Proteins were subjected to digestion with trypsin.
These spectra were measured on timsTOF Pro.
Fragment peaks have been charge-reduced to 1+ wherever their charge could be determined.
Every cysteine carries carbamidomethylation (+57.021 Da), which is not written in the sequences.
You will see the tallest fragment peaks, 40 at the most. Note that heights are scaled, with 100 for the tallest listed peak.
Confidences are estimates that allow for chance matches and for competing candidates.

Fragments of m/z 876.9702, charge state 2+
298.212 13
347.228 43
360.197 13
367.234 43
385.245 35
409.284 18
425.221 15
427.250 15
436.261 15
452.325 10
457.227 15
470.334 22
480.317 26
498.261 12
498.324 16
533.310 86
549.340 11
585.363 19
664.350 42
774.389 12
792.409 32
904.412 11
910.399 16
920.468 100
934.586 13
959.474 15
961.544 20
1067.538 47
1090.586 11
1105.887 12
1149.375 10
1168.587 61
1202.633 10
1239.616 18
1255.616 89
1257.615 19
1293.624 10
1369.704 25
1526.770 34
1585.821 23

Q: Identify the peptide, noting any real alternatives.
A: ILASLSTFQQMWISK 0.99

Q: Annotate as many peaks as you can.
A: 347.228 is y3; 533.310 is y4; 664.350 is y5; 792.409 is y6; 920.468 is y7; 1067.538 is y8; 1168.587 is y9; 1255.616 is y10; 1526.770 is y13; 298.212 is b3; 385.245 is b4; 498.324 is b5; 585.363 is b6; 961.544 is b9; 367.234 is b4-18; 480.317 is b5-18; 1202.633 is b11-18; 470.334 is a5

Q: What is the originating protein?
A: Actin, cytoplasmic 2 (ACTG1, P63261), residues 345 to 359 (not unique: other genes encoding it, 10).

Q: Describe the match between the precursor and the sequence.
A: The calculated m/z equals 876.9713; accordingly, the error equals -1.2 ppm.